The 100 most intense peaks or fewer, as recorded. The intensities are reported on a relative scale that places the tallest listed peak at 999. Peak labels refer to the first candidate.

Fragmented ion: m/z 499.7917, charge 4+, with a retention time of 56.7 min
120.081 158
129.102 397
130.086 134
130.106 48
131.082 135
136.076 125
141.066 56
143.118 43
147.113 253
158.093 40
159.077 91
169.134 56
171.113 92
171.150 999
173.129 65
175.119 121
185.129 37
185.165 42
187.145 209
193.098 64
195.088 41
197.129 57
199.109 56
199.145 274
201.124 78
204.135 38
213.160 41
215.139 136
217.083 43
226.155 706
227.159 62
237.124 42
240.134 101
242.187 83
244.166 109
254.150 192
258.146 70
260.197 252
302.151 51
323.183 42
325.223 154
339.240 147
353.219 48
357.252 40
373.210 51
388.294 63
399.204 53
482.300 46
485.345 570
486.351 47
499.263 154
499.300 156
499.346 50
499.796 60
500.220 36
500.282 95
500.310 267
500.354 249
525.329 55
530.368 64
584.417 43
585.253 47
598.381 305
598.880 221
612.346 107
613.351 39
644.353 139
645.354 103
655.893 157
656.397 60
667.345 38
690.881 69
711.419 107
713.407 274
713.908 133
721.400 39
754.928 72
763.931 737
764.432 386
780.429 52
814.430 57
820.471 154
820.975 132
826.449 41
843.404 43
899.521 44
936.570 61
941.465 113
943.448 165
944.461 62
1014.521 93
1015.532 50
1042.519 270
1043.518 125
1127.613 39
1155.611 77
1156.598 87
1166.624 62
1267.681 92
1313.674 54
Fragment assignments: 129.102 (y1-H2O); 130.086 (y1-NH3); 130.106 (y1-H2O isotope); 147.113 (y1); 171.150 (a2); 199.145 (b2); 240.134 (int VGT-H2O); 242.187 (y2-H2O); 258.146 (int VGT); 260.197 (y2); 325.223 (int VPK); 339.240 (int PKL); 373.210 (int GTIT); 388.294 (y3); 485.345 (y4); 486.351 (y4 isotope); 499.796 (precursor^4); 584.417 (y5); 598.381 (y10^2); 598.880 (y10^2 isotope); 655.893 (y11^2); 656.397 (y11^2 isotope); 713.407 (y12^2); 713.908 (y12^2 isotope); 754.928 (y13-H2O^2); 763.931 (y13^2); 764.432 (y13^2 isotope); 820.471 (y14^2); 820.975 (y14^2 isotope)
Best candidate: VVGTITDDVRVQEVPKLK
P(correct): 99%
Could also be: none in contention
Molecular formula: C88H154N24O28; Calculated mass: 1995.1364 Da; Matched intensity: 49%; Cleavages seen: 11 of 17; Protein match: Large ribosomal subunit protein eL18 (RPL18, Q07020); Location: 82-99; Taxon: Homo sapiens; Measured neutral mass: 1995.138 Da; Order taken from the database: G3-T4, V9-E13

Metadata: In terms of species, the sample is from Homo sapiens. Experimental condition: clinical group: histologically normal; time: fetal; material: liver; extract: basic reversed-phase peptide fractionation; method: basic reversed-phase fractionation, LTQ Orbitrap Elite; fraction: 24. The peptide ions were fragmented by HCD.